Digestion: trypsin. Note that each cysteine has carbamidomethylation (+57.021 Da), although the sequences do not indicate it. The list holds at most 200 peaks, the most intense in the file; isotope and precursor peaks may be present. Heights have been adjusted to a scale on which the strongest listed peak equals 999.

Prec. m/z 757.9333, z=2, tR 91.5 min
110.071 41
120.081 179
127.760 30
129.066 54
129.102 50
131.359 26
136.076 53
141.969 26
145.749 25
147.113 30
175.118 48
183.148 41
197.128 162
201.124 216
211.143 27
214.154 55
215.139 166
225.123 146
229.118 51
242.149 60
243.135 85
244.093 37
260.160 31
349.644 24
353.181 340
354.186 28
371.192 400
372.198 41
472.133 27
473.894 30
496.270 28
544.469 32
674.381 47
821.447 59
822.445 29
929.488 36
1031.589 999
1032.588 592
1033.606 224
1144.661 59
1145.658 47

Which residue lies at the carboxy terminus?
R, that is, arginine.

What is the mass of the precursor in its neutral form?
The calculation (m/z − 1.00728) × 2 returns 1513.852 Da.

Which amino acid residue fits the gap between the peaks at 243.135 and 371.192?
A difference of 128.057 is observed; it matches glutamine (Q), residue mass 128.059.

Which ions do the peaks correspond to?
175.12 -> y1 +R, 674.38 -> y6, 821.45 -> y7 +F, 1031.59 -> y9 +PL, 1144.66 -> y10 +I, 243.14 -> b2 +EL, 371.19 -> b3 +Q, 225.12 -> b2-H2O, 353.18 -> b3-H2O, 215.14 -> a2, 183.15 -> IP-CO internal, 201.12 -> VE-CO internal, 211.14 -> IP internal, 214.15 -> LQ-CO internal, 229.12 -> VE internal, 242.15 -> LQ internal, 120.08 -> immonium F, 354.19 -> b3-H2O 13C, 372.20 -> b3 13C, 822.45 -> y7 13C, 1032.59 -> y9 13C, 1145.66 -> y10 13C

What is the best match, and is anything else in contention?
ELQIPLFSVEAIR, near certain